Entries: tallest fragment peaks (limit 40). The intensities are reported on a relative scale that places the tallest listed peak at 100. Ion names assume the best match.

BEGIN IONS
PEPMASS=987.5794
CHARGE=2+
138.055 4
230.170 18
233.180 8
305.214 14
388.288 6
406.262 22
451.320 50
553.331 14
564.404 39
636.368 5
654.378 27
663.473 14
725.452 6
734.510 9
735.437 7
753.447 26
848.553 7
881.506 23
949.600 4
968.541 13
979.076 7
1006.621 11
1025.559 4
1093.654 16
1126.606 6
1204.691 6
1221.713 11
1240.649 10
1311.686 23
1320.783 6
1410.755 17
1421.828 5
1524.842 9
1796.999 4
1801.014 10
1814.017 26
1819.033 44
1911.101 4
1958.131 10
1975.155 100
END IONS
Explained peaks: 451.320 y1, 564.404 y2, 663.473 y3, 734.510 y4, 848.553 y5, 949.600 y6, 1006.621 y7, 1093.654 y8, 1221.713 y9, 1320.783 y10, 1421.828 y11, 406.262 b1, 553.331 b2, 654.378 b3, 753.447 b4, 881.506 b5, 968.541 b6, 1025.559 b7, 1126.606 b8, 1240.649 b9, 1311.686 b10, 1410.755 b11, 1204.691 y9-NH3, 636.368 b3-H2O, 735.437 b4-H2O, 725.452 a4, 305.214 tag ion
Matches:
1) (tmtpro)-TFTVQSGTNAVLK(tmtpro) (confident)
Calculated mass: 1973.1443 Da | Mass error: -0.0 ppm | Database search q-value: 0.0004 | Protein: Obscurin-like protein 1 (OBSL1, A0A9F2R4A6) | Organism: Python bivittatus | Neutral mass: 1973.144 Da

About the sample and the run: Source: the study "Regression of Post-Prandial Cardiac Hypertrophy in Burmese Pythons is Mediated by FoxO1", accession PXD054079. The origin of the sample is Python bivittatus. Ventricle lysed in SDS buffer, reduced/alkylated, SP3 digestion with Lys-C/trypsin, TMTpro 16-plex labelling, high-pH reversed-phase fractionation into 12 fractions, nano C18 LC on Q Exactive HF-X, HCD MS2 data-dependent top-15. Sample details: material: heart ventricle tissue; mixed: pooled feeding timepoints (TMT multiplex). Enzymatic digestion was performed using trypsin. The instrument in this experiment was Q Exactive HF-X. Peaks come from MaxQuant's processed lists, in which most multiply charged fragments are given as 1+.